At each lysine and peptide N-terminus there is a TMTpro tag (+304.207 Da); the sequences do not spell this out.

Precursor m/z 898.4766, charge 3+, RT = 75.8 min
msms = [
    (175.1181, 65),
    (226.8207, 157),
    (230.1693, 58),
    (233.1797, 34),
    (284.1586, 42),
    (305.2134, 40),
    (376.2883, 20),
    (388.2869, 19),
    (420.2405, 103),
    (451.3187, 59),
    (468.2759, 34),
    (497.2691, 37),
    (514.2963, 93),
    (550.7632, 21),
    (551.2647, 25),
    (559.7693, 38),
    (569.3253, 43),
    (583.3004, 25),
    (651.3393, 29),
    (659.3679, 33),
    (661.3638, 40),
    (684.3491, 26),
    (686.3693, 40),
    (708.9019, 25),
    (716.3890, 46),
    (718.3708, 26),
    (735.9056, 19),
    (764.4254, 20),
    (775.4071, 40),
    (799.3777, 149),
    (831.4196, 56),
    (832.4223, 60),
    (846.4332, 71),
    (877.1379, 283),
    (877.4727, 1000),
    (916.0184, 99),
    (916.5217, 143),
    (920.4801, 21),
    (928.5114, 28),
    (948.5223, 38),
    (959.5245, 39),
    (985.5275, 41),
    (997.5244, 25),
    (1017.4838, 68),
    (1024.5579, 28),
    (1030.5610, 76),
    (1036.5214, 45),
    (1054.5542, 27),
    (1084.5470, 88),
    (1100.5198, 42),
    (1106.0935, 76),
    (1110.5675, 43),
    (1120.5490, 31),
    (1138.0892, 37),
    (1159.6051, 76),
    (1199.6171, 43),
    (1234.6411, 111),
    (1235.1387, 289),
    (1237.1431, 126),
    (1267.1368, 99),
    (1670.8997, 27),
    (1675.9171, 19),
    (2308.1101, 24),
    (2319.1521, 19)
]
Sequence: DYTDGM(+15.99)KVEALANFPIER [0.99]
Mods: oxidation on M6 | Explained intensity: 27% | Backbone bonds with an ion: 13 of 17 | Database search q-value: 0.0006 | Neutral mass: 2692.408 Da | Stretches of unproven order: G5-K7, P15-E17
Peaks accounted for: 175.1181: y1, 305.2134: whole tag, 420.2405: b1, 497.2691: y4-NH3, 514.2963: y4, 583.3004: b2, 661.3638: y5, 684.3491: b3, 718.3708: b7²⁺, 775.4071: y6, 799.3777: b4, 832.4223: b9²⁺, 846.4332: y7, 877.1379: p-CH4SO³⁺, 959.5245: y8, 1030.5610: y9, 1159.6051: y10
Further peaks fit a co-eluting peptide: YTFDGETVTLSPSQGVNQLHGGPEGFDK, charge 4, m/z 897.96; its peaks: 451.3187: y1, 569.3253: b2, 716.3890: b3, 831.4196: b4, 1017.4838: b6, 1110.5675: y8

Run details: Digested with trypsin. Mass spectrometer: Orbitrap Fusion Lumos.